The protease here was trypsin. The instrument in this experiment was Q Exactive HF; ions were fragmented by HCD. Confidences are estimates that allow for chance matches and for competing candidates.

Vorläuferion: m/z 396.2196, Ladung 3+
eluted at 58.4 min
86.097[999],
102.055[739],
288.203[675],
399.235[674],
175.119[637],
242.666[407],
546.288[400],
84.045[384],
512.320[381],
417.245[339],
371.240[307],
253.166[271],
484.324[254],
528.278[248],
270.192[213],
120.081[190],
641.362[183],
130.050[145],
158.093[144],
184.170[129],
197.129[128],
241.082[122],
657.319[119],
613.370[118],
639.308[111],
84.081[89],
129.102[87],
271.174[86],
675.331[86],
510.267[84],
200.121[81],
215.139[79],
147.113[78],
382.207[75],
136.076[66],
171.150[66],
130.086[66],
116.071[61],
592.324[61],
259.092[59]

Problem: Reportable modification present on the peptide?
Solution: No, there is none to report.

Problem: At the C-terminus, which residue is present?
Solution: The residue is arginine (R).

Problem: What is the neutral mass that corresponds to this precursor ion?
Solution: Multiplying (m/z − 1.00728) by 3 gives a neutral mass of 1185.637 Da.

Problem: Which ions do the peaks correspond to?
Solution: 175.119 -> y1, 288.203 -> y2, 417.245 -> y3, 546.288 -> y4, 675.331 -> y5, 270.192 -> b2, 399.235 -> b3, 200.121 -> b3^2+, 512.320 -> b4, 641.362 -> b5, 158.093 -> y1-NH3, 271.174 -> y2-NH3, 528.278 -> y4-H2O, 657.319 -> y5-H2O, 253.166 -> b2-NH3, 382.207 -> b3-NH3, 371.240 -> a3, 484.324 -> a4, 613.370 -> a5, 241.082 -> int. EE-H2O, 259.092 -> int. EE, 84.045 -> E-H2O immonium, 86.097 -> L/I immonium, 102.055 -> E immonium

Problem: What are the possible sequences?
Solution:
- LRELEEELR, high

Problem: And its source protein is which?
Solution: Trans-sialidase (unc-44, Q17489, Caenorhabditis elegans), residues 176 to 184.

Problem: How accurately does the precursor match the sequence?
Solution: The mass error is +1.4 ppm, as the calculated m/z is 396.2191.